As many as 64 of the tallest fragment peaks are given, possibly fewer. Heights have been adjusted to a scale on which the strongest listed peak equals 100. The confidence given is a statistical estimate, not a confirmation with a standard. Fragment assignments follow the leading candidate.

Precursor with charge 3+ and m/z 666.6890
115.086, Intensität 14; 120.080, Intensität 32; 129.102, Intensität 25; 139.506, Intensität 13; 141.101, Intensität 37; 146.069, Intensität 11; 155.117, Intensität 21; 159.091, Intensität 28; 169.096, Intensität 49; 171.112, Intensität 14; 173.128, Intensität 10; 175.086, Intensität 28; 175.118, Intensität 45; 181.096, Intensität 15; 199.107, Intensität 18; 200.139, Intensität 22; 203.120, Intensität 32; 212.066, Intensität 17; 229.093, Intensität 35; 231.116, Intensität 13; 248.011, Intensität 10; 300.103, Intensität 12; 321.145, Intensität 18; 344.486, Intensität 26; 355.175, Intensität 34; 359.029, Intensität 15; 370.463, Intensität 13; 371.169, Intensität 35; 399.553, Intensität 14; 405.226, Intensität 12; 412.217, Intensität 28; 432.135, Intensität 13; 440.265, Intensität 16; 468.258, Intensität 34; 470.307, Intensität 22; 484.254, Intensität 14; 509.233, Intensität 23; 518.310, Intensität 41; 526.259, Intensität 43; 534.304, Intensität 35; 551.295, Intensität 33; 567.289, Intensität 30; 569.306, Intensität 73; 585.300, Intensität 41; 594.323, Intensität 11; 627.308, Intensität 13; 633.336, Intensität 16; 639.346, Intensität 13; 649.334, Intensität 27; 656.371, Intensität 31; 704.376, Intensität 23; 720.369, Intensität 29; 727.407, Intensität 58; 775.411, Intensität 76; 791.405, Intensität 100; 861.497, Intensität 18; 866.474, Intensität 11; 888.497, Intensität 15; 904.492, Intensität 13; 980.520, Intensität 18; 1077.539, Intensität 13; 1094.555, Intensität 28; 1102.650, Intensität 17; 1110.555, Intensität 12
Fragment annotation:
141.101	a2
159.091	imm(W)
169.096	b2
175.118	y1
355.175	b3
412.217	PTVN internal
440.265	a4
468.258	b4
470.307	y4-CH4SO
526.259	PTVNN internal
534.304	y4
551.295	b5-H2O
569.306	b5
639.346	PTVNNI internal
649.334	y5
656.371	y6-CH4SO
720.369	y6
727.407	y7-CH4SO
791.405	y7
866.474	b8
904.492	y8
980.520	b9
1077.539	b10-NH3
1094.555	b10
Plausible peptides:
#1 PAWLTPTVNNIAADLM[+15.9949]VR, 0.90
#2 PAW[+15.9949]LTPTVNNIAADLMVR, 0.05
The peaks do not settle the modification site.
Modifications: oxidation on M16 | Bond coverage: 12 of 17 | Precursor neutral mass: 1997.045 Da

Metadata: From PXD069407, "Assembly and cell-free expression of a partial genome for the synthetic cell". A multicistronic plasmid carrying several genes relevant to a synthetic cell, forming a partial minimal genome, was expressed in the recombinant PURE cell-free system. Recorded for this sample: material: cell-free expression reaction (PURE system); time: 16 h at 37 °C; extract: tryptic digest. The proteins were cleaved with trypsin. The measurements were made on Q Exactive.